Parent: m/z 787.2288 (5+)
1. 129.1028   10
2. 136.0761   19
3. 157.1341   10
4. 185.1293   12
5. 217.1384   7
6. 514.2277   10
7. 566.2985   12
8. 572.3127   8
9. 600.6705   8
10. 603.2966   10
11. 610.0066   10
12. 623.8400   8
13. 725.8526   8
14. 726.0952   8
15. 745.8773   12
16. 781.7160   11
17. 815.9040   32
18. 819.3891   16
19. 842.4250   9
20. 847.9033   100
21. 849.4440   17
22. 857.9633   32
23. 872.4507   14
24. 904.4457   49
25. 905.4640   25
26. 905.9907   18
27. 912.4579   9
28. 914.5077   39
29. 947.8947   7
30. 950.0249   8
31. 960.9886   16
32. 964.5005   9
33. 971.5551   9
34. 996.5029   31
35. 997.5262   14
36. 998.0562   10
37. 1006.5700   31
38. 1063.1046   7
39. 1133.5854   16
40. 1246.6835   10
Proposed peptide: QVQQVLQKYKDLQDIIAILGM[+15.9949]DELSDEDKLTVAR
Confidence: 90%
Modified residues: oxidation on M21 | Chemical formula: C171H287N45O58S | Calculated mass: 3931.0612 Da | Precursor mass error: +11.8 ppm | Share of listed intensity explained: 78% | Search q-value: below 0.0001 | Neutral mass: 3931.108 Da | Residues whose order the peaks leave open: Q1-D14, D22-E23, S25-R34
Peaks accounted for: 136.0761 -> immonium Y, 157.1341 -> int. IA-CO, 185.1293 -> int. IA, 566.2985 -> b5-NH3, 572.3127 -> b14³⁺, 603.2966 -> y16³⁺, 610.0066 -> b15³⁺, 623.8400 -> y11²⁺, 745.8773 -> y13²⁺, 815.9040 -> y15-CH4SO²⁺, 819.3891 -> y14²⁺, 847.9033 -> y15²⁺, 849.4440 -> b14-NH3²⁺, 857.9633 -> b14²⁺, 872.4507 -> y16-CH4SO²⁺, 904.4457 -> y16²⁺, 905.9907 -> b15-NH3²⁺, 914.5077 -> b15²⁺, 960.9886 -> y17²⁺, 996.5029 -> y18²⁺, 998.0562 -> b17-NH3²⁺, 1006.5700 -> b17²⁺, 1063.1046 -> b18²⁺, 1133.5854 -> y10, 1246.6835 -> y11

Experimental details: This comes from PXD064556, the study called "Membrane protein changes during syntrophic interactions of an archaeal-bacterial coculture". The study's record names Nitratidesulfovibrio vulgaris str. Hildenborough and Methanococcus maripaludis S2. Sample details: material: whole cells; medium: CCMA medium, anaerobic, 37 °C; time: stationary phase. Enzyme: trypsin. The instrument in this experiment was Orbitrap Exploris 480; ions were fragmented by HCD.